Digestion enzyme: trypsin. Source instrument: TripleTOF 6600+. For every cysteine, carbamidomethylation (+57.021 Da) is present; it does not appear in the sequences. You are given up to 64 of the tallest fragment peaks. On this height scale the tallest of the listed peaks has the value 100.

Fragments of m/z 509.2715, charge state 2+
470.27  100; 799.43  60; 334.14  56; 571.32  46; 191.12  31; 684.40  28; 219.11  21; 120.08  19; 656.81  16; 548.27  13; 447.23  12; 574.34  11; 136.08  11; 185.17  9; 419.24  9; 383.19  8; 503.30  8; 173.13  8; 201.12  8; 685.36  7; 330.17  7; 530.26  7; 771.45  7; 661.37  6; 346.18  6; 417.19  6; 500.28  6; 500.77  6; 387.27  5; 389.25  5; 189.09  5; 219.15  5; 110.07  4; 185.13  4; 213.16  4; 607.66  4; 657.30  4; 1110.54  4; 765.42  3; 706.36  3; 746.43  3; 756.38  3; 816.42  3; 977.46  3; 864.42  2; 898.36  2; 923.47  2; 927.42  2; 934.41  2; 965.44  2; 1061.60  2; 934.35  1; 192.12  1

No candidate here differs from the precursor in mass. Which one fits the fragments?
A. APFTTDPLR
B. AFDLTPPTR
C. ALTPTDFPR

Answer: B (AFDLTPPTR).

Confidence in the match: very strong
Labelled peaks:
120.08: immonium F
191.12: a2
219.11: b2
330.17: int. DLT
334.14: b3
447.23: b4
470.27: y4
530.26: b5-H2O
548.27: b5
571.32: y5
684.40: y6
799.43: y7